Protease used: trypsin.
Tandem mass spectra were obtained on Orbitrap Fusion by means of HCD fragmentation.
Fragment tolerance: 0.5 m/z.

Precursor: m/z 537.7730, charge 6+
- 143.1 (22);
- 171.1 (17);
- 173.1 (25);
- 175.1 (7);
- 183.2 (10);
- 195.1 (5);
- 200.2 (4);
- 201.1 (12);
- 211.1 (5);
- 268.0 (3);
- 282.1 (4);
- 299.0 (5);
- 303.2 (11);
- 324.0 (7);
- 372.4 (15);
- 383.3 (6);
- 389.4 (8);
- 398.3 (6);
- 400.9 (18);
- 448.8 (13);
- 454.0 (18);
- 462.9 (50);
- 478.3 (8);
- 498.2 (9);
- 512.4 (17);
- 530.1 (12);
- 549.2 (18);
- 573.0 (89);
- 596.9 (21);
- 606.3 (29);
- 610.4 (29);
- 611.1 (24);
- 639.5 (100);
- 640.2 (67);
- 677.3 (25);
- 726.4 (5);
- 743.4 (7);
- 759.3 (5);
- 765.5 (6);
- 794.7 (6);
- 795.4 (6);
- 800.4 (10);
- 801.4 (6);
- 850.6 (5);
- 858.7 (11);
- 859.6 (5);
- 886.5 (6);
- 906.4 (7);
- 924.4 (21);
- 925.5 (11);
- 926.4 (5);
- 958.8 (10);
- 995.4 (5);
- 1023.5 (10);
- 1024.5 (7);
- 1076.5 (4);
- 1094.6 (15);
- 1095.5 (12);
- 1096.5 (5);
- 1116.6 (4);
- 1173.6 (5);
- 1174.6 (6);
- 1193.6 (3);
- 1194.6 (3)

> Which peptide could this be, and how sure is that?
VAPLWHSSSEVLSLADRTLETEGHGMDRK (0.99)

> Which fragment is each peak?
y17+++ (639.5), y15+++ (573.0), y5 (606.3), y16+++ (610.4), y18+++ (677.3), a2 (143.1), y7++ (400.9), b2 (171.1), y6++ (372.4), b10 (1094.6), b10 isotope (1095.5), y15++ (858.7), y2 (303.2), y17++ (958.8), b19-NH3++ or b19-H2O++ (1023.5), y7 (800.4), y6 (743.4), y7 isotope (801.4), y6-NH3 (726.4), b10-H2O (1076.5), b11 (1193.6), b11 isotope (1194.6)

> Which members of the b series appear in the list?
b2, b10 and b11.

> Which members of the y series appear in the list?
y2, y5, y6, y7, y15, y16, y17 and y18.

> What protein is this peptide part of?
Signal-induced proliferation-associated 1-like protein 1 (Sipa1l1, Q8C0T5), residues 1338 to 1366.